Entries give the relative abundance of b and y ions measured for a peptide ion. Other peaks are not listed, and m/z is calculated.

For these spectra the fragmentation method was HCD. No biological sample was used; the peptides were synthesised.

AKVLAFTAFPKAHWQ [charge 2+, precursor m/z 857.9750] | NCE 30
147.076 13 y1
200.139 77 b2
299.208 65 b3
333.156 16 y2
412.292 50 b4
470.215 35 y3
483.329 42 b5
541.252 18 y4
616.814 7 y10++
630.397 31 b6
669.347 8 y5
691.901 12 b13++
708.875 8 y12++
731.445 15 b7
758.409 11 y13++
766.399 100 y6
784.940 14 b14++
802.482 18 b8
822.456 4 y14++
913.468 45 y7
949.551 28 b9
984.505 37 y8
1085.553 55 y9
1232.621 60 y10
1245.735 6 b12
1303.658 50 y11
1382.794 8 b13
1416.742 31 y12
1515.811 6 y13

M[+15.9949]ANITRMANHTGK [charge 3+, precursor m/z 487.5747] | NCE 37
147.113 49 y1
204.134 92 y2
219.080 31 b2
221.624 4 y4++
305.182 100 y3
333.123 12 b3
442.241 21 y4
457.735 10 y8++
508.259 33 y9++
510.242 23 b9++
556.284 30 y5
564.801 27 y10++
621.822 27 y11++
627.321 20 y6
657.341 23 y12++
758.361 14 y7
1015.510 9 y9
1019.476 26 b9

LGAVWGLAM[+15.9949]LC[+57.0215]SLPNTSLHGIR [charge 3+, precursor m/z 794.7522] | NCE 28
171.113 18 b2
175.119 7 y1
242.150 55 b3
341.218 25 b4
345.224 9 y3
482.283 15 y4
497.775 40 y9++
527.298 14 b5
584.319 10 b6
682.399 7 y6
697.403 9 b7
734.390 5 y13++
783.447 6 y7
807.908 8 y14++
843.427 28 y15++
897.490 11 y8
899.969 15 y16++
915.476 8 b9
928.479 76 y17++
994.543 80 y9
1021.519 100 y18++
1071.053 15 y19++
1107.627 5 y10
1135.083 7 y21++

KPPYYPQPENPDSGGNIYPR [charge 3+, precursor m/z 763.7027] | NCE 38
175.119 17 y1
226.155 41 b2
272.172 40 y2
323.208 5 b3
360.195 5 y6++
373.697 2 b6++
435.235 29 y3
437.727 5 b7++
486.253 3 b8++
538.262 20 y10++
548.319 15 y4
649.334 27 b5
662.362 8 y5
708.331 3 y13++
719.383 16 y6
746.387 5 b6
776.405 35 y7
863.437 100 y8
874.446 17 b7
978.464 36 y9
1075.517 76 y10
1100.541 2 b9
1189.560 22 y11
1214.584 3 b10
1318.602 5 y12
1415.655 16 y13

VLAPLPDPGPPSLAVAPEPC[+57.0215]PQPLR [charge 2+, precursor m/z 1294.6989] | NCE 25
175.119 1 y1
213.160 1 b2
284.197 1 b3
381.250 2 b4
385.256 2 y3
494.334 7 b5
591.386 1 b6
610.367 2 y5
706.413 11 b7
803.466 1 b8
860.488 5 b9
864.959 2 y16++
867.451 8 y7
941.996 27 y18++
957.540 1 b10
1048.036 69 y20++
1093.546 15 y9
1104.578 1 y21++
1141.625 1 b12
1153.104 100 y22++
1164.583 11 y10
1188.623 29 y23++
1245.165 1 y24++
1254.709 2 b13
1263.651 3 y11
1325.746 2 b14
1334.688 4 y12
1424.815 7 b15
1447.773 1 y13
1495.852 6 b16
1721.947 1 b18
1728.910 3 y16
1882.984 7 y18

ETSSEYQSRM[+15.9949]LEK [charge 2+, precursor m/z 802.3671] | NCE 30
147.113 73 y1
276.155 69 y2
608.251 17 b10++
643.806 34 y10++
687.322 100 y11++
737.846 65 y12++
779.408 31 y6
907.467 29 y7
1070.530 74 y8
1199.573 31 y9
1328.579 21 b11
1457.621 24 b12